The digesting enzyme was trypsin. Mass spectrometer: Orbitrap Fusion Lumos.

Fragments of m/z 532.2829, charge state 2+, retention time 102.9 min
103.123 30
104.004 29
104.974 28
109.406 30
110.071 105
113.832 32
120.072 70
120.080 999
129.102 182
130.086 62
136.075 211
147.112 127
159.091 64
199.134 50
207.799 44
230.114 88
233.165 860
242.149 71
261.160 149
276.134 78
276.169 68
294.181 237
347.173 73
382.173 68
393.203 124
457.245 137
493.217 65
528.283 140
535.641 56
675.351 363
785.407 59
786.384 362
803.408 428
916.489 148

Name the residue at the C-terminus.
The residue is lysine (K).

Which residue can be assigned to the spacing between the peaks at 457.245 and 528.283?
A gap of 71.038 fits alanine (A), residue mass 71.037.

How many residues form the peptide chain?
8 residues.

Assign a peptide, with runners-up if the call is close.
FLQFAYFK
Conf.: 0.99
Close rivals: -

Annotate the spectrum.
120.080 -> immonium F, 129.102 -> y(1)-H2O, 130.086 -> y(1)-NH3, 136.075 -> immonium Y, 147.112 -> y(1), 233.165 -> a(2), 242.149 -> internal LQ, 261.160 -> b(2), 276.134 -> internal QF, 276.169 -> y(2)-H2O, 294.181 -> y(2), 347.173 -> internal QFA, 457.245 -> y(3), 528.283 -> y(4), 675.351 -> y(5), 786.384 -> y(6)-NH3, 803.408 -> y(6), 916.489 -> y(7)

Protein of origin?
Cartilage-associated protein (CRTAP, O75718), residues 150 to 157.